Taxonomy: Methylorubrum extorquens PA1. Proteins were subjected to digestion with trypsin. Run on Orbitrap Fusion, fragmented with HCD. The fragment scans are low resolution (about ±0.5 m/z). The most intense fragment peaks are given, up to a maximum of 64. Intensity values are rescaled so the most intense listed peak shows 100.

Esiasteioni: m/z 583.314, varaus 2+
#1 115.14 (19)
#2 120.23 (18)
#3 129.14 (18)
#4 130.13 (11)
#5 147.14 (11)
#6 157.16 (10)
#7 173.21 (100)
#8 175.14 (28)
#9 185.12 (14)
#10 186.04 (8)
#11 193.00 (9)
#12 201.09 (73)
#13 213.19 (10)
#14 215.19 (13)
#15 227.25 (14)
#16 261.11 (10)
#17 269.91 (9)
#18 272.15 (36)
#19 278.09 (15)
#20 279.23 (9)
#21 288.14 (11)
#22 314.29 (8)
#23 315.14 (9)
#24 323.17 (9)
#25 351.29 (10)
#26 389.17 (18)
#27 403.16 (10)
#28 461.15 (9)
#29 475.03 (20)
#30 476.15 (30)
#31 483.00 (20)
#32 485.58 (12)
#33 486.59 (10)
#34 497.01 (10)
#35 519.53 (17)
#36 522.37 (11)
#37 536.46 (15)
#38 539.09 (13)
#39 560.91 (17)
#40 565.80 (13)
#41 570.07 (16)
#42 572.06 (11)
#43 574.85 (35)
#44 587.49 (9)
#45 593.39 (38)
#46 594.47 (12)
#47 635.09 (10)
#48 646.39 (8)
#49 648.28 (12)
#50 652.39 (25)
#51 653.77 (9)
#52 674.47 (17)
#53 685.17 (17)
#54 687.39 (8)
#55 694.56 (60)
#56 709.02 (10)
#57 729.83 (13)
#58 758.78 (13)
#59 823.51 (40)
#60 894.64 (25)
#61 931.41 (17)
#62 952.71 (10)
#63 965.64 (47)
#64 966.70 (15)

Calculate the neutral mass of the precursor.
1164.613 Da. Working: subtract the proton mass 1.00728 from the m/z, then multiply by 2.

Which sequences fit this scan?
SLAAETGFTLR (prob. 0.99)

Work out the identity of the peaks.
120.23 -> Imm-F, 157.16 -> y1-H2O, 173.21 -> a2, 175.14 -> y1, 201.09 -> b2, 272.15 -> b3, 288.14 -> y2, 389.17 -> y3, 536.46 -> y4, 593.39 -> y5, 594.47 -> y5 M+1, 694.56 -> y6, 823.51 -> y7, 894.64 -> y8, 965.64 -> y9, 966.70 -> y9 M+1

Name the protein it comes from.
SDR family oxidoreductase (KEC54_13385, A0AAX3WM22), residues 38 to 48.

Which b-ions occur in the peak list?
b2 and b3.